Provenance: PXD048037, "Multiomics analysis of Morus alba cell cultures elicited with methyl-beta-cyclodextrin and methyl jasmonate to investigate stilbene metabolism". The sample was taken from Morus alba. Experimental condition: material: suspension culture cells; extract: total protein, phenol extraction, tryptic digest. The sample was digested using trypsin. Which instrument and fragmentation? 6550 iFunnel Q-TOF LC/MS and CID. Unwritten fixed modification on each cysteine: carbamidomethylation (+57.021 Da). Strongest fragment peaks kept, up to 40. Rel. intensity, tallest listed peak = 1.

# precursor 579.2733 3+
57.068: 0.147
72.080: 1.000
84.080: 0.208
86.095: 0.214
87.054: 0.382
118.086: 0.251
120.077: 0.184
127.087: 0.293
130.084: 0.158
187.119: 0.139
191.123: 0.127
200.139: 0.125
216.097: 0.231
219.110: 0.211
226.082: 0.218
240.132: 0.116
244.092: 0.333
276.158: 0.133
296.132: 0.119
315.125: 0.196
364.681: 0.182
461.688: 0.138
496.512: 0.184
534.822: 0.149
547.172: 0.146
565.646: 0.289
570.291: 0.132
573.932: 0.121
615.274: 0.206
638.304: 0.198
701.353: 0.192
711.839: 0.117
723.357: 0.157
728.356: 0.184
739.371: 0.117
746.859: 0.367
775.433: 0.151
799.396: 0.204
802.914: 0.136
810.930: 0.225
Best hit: NEAFDFNVALSDHEK [highly likely]
Modified residues: none | Molecular formula: C76H110N20O27 | Error: +7.6 ppm | Share of listed intensity explained: 48% | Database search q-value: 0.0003 | Neutral mass: 1734.798 Da
Interpreted peaks:
57.068: 0.147 (unknown)
72.080: 1.000 (immonium V)
84.080: 0.208 (immonium K-NH3)
86.095: 0.214 (immonium L/I)
87.054: 0.382 (a1+)
118.086: 0.251 (unknown)
120.077: 0.184 (unknown)
127.087: 0.293 (unknown)
130.084: 0.158 (unknown)
187.119: 0.139 (unknown)
191.123: 0.127 (unknown)
200.139: 0.125 (unknown)
216.097: 0.231 (a2+)
219.110: 0.211 (unknown)
226.082: 0.218 (b2-H2O+)
240.132: 0.116 (unknown)
244.092: 0.333 (b2+)
276.158: 0.133 (y2+)
296.132: 0.119 (unknown)
315.125: 0.196 (b3+)
364.681: 0.182 (y6++)
461.688: 0.138 (unknown)
496.512: 0.184 (unknown)
534.822: 0.149 (unknown)
547.172: 0.146 (unknown)
565.646: 0.289 (unknown)
570.291: 0.132 (unknown)
573.932: 0.121 (unknown)
615.274: 0.206 (y5+)
638.304: 0.198 (unknown)
701.353: 0.192 (unknown)
711.839: 0.117 (unknown)
723.357: 0.157 (unknown)
728.356: 0.184 (y6+)
739.371: 0.117 (unknown)
746.859: 0.367 (y13++)
775.433: 0.151 (unknown)
799.396: 0.204 (y7+)
802.914: 0.136 (unknown)
810.930: 0.225 (unknown)